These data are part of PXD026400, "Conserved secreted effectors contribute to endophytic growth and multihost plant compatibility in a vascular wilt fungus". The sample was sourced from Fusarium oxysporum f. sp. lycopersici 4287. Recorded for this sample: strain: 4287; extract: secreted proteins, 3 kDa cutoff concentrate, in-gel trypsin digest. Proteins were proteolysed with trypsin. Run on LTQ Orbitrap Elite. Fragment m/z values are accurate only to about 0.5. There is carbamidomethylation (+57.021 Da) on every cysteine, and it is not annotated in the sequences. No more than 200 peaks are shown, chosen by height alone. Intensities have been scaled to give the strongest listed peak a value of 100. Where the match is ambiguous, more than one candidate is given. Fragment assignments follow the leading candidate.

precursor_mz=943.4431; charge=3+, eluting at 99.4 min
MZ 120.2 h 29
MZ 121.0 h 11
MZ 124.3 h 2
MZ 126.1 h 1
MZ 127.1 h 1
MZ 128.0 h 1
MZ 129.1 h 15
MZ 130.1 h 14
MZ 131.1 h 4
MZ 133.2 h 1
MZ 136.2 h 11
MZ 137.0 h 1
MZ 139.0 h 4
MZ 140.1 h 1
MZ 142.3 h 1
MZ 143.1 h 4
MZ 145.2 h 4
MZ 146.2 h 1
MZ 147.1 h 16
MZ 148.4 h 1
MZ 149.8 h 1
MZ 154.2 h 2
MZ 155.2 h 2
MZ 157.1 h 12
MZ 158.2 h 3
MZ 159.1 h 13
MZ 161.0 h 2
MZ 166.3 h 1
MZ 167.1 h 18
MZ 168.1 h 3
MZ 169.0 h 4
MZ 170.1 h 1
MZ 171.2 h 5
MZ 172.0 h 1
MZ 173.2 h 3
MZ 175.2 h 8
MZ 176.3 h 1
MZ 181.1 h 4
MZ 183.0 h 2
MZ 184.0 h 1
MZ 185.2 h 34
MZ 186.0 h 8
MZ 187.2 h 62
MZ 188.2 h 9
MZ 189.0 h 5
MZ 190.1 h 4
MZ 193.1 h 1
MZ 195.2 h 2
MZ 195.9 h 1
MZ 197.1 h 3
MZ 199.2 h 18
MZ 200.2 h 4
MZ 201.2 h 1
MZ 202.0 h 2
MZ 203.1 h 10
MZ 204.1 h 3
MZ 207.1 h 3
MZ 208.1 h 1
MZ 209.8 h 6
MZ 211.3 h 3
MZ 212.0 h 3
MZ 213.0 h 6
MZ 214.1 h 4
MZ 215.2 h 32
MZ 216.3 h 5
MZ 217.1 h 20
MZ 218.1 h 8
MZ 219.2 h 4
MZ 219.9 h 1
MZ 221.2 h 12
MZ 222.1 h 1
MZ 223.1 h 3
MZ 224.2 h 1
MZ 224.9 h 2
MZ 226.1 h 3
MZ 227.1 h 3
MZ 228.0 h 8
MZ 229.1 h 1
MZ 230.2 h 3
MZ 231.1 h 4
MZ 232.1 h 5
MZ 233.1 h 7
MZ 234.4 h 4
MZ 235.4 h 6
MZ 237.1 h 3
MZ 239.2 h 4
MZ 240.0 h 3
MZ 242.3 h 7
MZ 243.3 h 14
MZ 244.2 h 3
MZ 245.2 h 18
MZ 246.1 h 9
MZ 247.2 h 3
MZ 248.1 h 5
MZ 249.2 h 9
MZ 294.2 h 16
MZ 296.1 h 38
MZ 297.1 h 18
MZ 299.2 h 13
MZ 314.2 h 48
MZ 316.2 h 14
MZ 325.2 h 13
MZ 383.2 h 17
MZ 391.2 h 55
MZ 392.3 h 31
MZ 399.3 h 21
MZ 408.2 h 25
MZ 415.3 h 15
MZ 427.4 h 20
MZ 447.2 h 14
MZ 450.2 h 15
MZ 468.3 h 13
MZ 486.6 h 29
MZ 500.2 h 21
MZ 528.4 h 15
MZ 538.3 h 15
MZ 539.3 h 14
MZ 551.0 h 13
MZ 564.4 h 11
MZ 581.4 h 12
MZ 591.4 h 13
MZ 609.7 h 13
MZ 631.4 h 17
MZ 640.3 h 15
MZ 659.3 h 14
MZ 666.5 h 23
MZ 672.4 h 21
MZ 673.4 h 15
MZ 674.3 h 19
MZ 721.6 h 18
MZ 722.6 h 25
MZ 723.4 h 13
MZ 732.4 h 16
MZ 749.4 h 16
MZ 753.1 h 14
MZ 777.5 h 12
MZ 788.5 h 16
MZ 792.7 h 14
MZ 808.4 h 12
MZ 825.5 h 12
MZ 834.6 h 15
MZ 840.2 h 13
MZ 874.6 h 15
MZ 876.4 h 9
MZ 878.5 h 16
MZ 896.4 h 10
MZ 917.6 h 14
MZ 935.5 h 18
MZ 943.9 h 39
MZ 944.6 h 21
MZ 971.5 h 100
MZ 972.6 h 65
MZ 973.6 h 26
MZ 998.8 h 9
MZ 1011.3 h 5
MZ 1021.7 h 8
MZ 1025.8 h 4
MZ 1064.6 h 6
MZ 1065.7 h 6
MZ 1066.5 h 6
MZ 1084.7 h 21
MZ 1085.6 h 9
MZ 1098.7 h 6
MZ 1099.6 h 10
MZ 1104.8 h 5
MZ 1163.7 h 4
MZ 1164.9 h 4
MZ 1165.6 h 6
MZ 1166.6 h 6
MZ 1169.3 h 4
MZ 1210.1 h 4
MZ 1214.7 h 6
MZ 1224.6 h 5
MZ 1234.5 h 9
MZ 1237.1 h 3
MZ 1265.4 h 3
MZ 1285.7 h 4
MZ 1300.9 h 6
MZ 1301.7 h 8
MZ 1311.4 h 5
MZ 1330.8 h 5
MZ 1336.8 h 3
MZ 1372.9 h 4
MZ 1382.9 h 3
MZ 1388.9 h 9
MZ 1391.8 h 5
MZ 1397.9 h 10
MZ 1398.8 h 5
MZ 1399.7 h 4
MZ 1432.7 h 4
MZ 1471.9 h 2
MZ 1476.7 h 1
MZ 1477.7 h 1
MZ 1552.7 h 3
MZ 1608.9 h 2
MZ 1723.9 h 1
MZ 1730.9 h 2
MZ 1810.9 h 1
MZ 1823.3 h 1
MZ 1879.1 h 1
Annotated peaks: 120.2 = immonium F, 129.1 = y1-H2O, 136.2 = immonium Y, 147.1 = y1, 187.2 = a2, 197.1 = b2-H2O, 215.2 = b2, 294.2 = y2, 316.2 = b3, 391.2 = y3-NH3, 399.3 = b4-H2O, 408.2 = y3, 672.4 = y5, 808.4 = b16 2+, 874.6 = y7, 917.6 = b10-H2O, 935.5 = b10, 971.5 = y8, 972.6 = y8 isotope, 1021.7 = b20 2+, 1064.6 = b11-H2O, 1084.7 = y9, 1085.6 = y9 isotope, 1165.6 = b12-H2O, 1300.9 = y11, 1330.8 = b13, 1397.9 = y12, 1398.8 = y12 isotope
Candidate peptides:
#1 TLTTSATGDSFTFTPSELPSDTYNFK (90%)
Formula: C126H186N28O46; Monoisotopic mass: 2827.3076 Da; Share of listed intensity explained: 30%; Bonds covered: 15 of 25; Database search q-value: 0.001; Protein: Yeast cell wall synthesis Kre9/Knh1-like N-terminal domain-containing protein (FOXG_00537, A0A0J9U5T6); Position in protein: 62-87; Protein's organism: Fusarium oxysporum; Precursor neutral mass: 2827.307 Da; Residues whose order the peaks leave open: T1-L2, T4-S10, F11-F13, T22-Y23